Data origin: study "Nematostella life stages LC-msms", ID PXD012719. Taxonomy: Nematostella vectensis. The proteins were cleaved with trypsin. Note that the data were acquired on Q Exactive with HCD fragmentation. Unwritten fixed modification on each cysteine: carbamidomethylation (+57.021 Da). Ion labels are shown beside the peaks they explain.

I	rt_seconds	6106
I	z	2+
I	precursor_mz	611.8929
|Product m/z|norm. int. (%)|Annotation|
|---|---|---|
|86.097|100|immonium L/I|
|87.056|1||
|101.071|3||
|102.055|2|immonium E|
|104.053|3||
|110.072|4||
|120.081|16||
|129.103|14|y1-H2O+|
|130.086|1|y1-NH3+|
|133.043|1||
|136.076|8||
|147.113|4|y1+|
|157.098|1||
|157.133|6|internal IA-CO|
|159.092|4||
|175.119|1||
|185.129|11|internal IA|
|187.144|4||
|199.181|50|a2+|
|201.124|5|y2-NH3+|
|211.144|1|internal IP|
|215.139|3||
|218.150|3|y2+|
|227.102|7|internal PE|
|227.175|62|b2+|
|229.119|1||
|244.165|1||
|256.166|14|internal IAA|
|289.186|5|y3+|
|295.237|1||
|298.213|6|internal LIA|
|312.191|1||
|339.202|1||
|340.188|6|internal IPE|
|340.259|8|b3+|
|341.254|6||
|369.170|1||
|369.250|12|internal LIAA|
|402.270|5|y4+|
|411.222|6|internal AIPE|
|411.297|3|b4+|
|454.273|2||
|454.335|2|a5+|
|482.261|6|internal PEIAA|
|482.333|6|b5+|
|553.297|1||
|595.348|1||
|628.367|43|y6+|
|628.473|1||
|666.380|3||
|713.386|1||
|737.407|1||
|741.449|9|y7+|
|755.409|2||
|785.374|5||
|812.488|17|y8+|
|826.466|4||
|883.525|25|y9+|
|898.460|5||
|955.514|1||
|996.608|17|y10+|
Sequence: ILIAAIPEIAAK
Confidence in the match: confident, 99%
Modified residues: none
Calculated monoisotopic mass: 1221.7697 Da
Protein match: S-methyl-5'-thioadenosine phosphorylase (v1g214799, A7SN31)
Residues: 246-257
Organism: Nematostella vectensis